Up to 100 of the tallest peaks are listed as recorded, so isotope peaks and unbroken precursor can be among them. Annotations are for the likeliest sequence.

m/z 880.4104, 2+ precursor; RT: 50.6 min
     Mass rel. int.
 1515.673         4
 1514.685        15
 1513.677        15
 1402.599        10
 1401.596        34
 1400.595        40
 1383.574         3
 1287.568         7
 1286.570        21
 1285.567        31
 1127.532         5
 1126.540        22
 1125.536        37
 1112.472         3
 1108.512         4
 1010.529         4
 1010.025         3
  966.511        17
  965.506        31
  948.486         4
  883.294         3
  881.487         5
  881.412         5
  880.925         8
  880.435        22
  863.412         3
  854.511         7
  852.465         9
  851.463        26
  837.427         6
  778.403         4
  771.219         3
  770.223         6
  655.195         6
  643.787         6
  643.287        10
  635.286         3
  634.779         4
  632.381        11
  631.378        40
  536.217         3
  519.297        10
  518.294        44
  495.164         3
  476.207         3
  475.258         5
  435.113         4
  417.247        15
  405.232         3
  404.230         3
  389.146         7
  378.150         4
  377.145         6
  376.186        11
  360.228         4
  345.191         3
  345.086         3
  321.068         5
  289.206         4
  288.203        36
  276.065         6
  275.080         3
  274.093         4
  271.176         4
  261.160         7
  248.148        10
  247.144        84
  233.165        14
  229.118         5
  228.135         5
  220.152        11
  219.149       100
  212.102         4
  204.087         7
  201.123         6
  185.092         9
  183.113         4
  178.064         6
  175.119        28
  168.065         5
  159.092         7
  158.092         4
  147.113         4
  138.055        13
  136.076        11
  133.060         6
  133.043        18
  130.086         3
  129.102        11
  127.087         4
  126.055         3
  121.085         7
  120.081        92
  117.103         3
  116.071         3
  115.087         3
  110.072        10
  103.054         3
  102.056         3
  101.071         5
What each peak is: -
Ranked matches: not identified

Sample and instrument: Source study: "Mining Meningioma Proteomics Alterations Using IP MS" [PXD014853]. Sample origin: Homo sapiens. Experimental condition: material: brain tumor tissue lysate; treatment: immunoprecipitation with anti-ANXA2 antibody; extract: ANXA2 immunoprecipitate, SDS-PAGE separated. Proteins were cut into peptides with trypsin. Peptides were fragmented with HCD and the spectra were recorded on Q Exactive.